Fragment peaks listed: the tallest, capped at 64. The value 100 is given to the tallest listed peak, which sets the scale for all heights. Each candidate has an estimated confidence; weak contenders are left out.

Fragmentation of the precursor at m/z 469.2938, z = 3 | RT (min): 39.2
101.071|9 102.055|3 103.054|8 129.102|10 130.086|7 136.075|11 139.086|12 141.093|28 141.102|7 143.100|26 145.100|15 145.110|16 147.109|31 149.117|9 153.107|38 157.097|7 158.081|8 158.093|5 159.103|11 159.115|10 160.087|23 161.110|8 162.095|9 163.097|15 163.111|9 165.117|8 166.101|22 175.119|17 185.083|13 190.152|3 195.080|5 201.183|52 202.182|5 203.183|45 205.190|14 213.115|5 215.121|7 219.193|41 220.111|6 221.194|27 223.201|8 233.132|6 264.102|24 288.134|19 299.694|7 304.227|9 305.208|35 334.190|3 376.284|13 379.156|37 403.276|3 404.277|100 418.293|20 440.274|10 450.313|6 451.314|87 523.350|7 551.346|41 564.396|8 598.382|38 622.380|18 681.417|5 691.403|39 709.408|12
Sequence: (itraq8)-VFASVFK(itraq8)
Probability correct: 0.98
Theoretical neutral mass: 1404.8590 Da
Bond coverage: 6 of 6
Protein: Alpha/beta fold family hydrolase (MAE_20520, B0JXP7)
Location: 207-213
Taxon: Microcystis aeruginosa
Observed mass: 1404.860 Da
Order not fixed by the main ion series: none
Fragment ions:
y2(2+)	299.694
intact tag	305.208
a1	376.284
b1	404.277
y1	451.314
a2	523.350
b2	551.346
y2	598.382
b3	622.380
a4	681.417
b4-18	691.403
b4	709.408

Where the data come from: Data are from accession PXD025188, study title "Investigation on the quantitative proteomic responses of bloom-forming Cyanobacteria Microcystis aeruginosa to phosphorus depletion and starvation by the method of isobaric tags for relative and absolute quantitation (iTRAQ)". Taxon: Microcystis aeruginosa. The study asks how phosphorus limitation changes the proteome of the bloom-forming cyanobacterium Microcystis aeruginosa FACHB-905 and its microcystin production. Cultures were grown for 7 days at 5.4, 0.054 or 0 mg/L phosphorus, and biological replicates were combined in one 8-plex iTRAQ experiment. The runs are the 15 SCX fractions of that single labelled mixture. Conditions of this sample: strain: FACHB-905; material: cells; medium: BG-11 with varied phosphorus; time: 7 days; mixed conditions: phosphorus 5.4 mg/L (2 replicates), 0.054 mg/L (3 replicates), 0 mg/L (3 replicates); fraction: SCX fraction 7. Enzyme: trypsin. These are HCD spectra acquired on Q Exactive HF.